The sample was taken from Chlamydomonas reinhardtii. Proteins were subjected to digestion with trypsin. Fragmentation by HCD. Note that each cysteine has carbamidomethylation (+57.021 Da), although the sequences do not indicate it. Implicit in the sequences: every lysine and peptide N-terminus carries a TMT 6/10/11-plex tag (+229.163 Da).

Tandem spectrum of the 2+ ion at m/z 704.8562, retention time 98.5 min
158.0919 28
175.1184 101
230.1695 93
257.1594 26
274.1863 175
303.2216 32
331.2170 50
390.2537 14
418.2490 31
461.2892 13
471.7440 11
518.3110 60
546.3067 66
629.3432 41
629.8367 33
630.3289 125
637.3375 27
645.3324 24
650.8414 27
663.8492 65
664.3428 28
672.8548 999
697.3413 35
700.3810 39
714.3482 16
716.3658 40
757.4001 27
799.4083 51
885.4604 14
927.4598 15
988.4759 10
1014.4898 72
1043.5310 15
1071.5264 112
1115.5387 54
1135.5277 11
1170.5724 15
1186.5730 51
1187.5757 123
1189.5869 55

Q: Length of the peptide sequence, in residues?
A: Residues: 11.

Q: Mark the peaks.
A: 175.1184: y1+; 274.1863: y2+; 645.3324: y6+; 716.3658: y7+; 331.2170: b1+; 418.2490: b2+; 546.3067: b3+; 1135.5277: b9+; 158.0919: y1-NH3+; 257.1594: y2-NH3+; 799.4083: y8-CH4SO+; 927.4598: y9-CH4SO+; 1014.4898: y10-CH4SO+; 629.3432: b4-CH4SO+; 700.3810: b5-CH4SO+; 757.4001: b6-CH4SO+; 885.4604: b7-CH4SO+; 988.4759: b8-H2O+; 1071.5264: b9-CH4SO+; 303.2216: a1+; 390.2537: a2+; 518.3110: a3+; 672.8548: precursor-CH4SO++; 230.1695: tag ion

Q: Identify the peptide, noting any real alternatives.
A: TSQM[Oxidation]AGQGEVR - 99%

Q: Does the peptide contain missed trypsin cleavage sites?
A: There are none.

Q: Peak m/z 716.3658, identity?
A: For m/z 716.3658, the assignment is y7+: the last 7 residues (AGQGEVR), charge 1+.

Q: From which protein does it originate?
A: Uncharacterized protein (CHLRE_02g145850v5, A8J0X0), residues 84 to 94.